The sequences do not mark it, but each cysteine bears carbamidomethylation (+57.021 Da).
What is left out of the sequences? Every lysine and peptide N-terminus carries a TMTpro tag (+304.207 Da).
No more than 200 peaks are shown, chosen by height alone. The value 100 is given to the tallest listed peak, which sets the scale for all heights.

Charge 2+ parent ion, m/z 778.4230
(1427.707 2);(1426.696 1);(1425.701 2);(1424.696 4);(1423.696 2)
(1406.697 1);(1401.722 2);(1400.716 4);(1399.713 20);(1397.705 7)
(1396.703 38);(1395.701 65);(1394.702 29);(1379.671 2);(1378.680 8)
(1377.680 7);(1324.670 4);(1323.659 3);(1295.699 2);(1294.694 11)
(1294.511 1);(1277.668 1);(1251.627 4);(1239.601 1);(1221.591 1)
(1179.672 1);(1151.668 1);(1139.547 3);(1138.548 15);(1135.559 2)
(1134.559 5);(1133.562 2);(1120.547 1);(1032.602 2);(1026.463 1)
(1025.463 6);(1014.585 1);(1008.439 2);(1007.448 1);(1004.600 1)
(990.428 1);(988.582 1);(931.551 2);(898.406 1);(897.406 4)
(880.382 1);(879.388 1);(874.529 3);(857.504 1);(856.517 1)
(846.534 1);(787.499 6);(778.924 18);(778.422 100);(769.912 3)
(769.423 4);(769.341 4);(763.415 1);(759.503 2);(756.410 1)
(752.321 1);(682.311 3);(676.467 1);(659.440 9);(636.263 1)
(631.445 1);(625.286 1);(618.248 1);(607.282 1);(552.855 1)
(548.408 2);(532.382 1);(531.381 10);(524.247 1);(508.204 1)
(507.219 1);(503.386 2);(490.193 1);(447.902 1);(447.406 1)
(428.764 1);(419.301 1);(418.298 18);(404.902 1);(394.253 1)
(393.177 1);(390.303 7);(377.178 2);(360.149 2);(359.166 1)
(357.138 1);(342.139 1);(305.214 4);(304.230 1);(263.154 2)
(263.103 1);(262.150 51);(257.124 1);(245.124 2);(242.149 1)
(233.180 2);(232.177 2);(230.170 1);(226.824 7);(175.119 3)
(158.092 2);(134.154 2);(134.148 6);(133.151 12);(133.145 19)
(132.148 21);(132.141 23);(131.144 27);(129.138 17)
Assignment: LLQQSGTFDSR
Confidence in the match: 99%
Other contenders: nothing close
Intensity explained: 65% | Backbone bonds with an ion: 10 of 10 | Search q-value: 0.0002 | Precursor neutral mass: 1554.831 Da | Residues whose order the peaks leave open: none
Assignments:
precursor 2+	778.422
y2	262.150
tag reporter	131.144
tag reporter	132.141
tag reporter	132.148
tag reporter	133.145
b1	418.298
precursor 2+ 13C	778.924
tag reporter	129.138
y10	1138.548
tag reporter	133.151
b9	1294.694
b2	531.381
b3	659.440
a1	390.303
y9	1025.463
tag reporter	134.148
b4	787.499
cleaved tag	305.214
y7	769.341
y8	897.406
precursor-H2O 2+	769.423
y10 13C	1139.547
y1	175.119
precursor-NH3 2+	769.912
b5	874.529
y6	682.311
b7	1032.602
y2-NH3	245.124
y9-NH3	1008.439
y3	377.178
tag reporter	134.154
y2 13C	263.154
y3-NH3	360.149
b6	931.551
a2	503.386
b9 13C	1295.699
a4	759.503
y1-NH3	158.092
a3	631.445
y8-NH3	880.382
y4	524.247
y9 13C	1026.463
y9-H2O	1007.448
y4-NH3	507.219
b8	1179.672
b9-NH3	1277.668
a7	1004.600
b7-H2O	1014.585
y7-NH3	752.321
y5-H2O	607.282
y8-H2O	879.388
b1 13C	419.301
internal LQ	242.149
b2 13C	532.382
y8 13C	898.406
internal QQ	257.124
internal FD	263.103
y3-H2O	359.166
b5-NH3	857.504
b5-H2O	856.517
a5	846.534
internal SGTF	393.177
a8	1151.668

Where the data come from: The proteins were cleaved with trypsin. Instrument for these spectra: Orbitrap Fusion Lumos.